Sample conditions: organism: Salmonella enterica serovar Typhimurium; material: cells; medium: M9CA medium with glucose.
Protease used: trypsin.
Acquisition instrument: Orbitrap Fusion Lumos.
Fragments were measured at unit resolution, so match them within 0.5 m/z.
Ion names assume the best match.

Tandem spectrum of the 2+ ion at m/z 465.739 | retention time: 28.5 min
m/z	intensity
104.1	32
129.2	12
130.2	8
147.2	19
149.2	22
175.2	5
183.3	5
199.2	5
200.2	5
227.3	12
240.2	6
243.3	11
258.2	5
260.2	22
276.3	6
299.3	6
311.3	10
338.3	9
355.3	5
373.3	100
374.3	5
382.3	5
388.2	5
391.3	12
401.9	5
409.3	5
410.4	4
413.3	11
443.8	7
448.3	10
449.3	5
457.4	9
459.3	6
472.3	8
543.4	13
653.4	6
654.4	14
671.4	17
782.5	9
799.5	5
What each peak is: 147.2 is y1 +K; 276.3 is y2 +E; 373.3 is y3 +P; 472.3 is y4 +V; 543.4 is y5 +A; 671.4 is y6 +Q; 799.5 is y7 +Q; 260.2 is b2 +MQ; 388.2 is b3 +Q; 459.3 is b4 +A; 129.2 is y1-H2O; 258.2 is y2-H2O; 355.3 is y3-H2O; 653.4 is y6-H2O; 654.4 is y6-NH3; 782.5 is y7-NH3; 391.3 is y7-H2O 2+; 243.3 is b2-NH3; 374.3 is y3 isotope
Match: MQQAVPEK
Estimated confidence: 99%
Also possible: none close
Modifications: none | Elemental formula: C39H67N11O13S | Calculated monoisotopic mass: 929.4641 Da | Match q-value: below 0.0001 | Neutral mass: 929.463 Da | Order not shown by the fragments: none